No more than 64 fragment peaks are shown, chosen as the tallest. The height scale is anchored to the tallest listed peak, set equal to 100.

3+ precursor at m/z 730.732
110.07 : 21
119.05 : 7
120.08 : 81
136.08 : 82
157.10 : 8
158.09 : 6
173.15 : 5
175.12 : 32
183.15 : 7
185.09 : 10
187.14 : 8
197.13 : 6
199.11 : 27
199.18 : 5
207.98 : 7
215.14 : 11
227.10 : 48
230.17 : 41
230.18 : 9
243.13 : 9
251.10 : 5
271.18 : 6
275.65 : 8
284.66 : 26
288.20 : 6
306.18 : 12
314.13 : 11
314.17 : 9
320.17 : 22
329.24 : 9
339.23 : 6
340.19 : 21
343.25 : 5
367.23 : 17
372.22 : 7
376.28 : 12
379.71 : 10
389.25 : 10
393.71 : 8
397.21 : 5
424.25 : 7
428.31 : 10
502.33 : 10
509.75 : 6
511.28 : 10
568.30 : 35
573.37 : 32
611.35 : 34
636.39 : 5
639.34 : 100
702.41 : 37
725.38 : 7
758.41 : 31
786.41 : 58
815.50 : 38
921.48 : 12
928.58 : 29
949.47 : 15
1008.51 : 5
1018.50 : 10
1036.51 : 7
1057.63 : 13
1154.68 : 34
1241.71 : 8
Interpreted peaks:
y1 175.12
y2 288.20
y3 389.25
y4 502.33
y5 573.37
y6 702.41
y7 815.50
y8 928.58
y9 1057.63
y10 1154.68
y11 1241.71
b1 367.23
b2 424.25
b3 511.28
b4 568.30
b4++ 284.66
b5 639.34
b5++ 320.17
b6 786.41
b6++ 393.71
b7 949.47
b8 1036.51
y1-NH3 158.09
y2-NH3 271.18
y3-NH3 372.22
b4-H2O++ 275.65
b8-H2O 1018.50
b8-H2O++ 509.75
a1 339.23
a5 611.35
a6 758.41
a7 921.48
a8 1008.51
int(SP-CO) 157.10
int(SP) 185.09
int(LT-CO) 187.14
int(LT-H2O) 197.13
int(PE-CO) 199.11
int(LT) 215.14
int(PE) 227.10
int(EL) 243.13
int(YS) 251.10
int(SPE) 314.13
int(LEA) 314.17
int(PEL) 340.19
imm(H) 110.07
imm(F) 120.08
imm(Y) 136.08
tag ion 230.17
Interpretation: (tmt)-HGSGAFYSPELLEALTLR (prob. 99%)
Calculated monoisotopic mass: 2189.1684 Da
Share of listed intensity explained: 90%
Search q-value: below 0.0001
Observed mass: 2189.174 Da
Order taken from the database: none

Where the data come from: The sample was obtained from Homo sapiens. Digest: trypsin. Instrument: Q Exactive HF, HCD.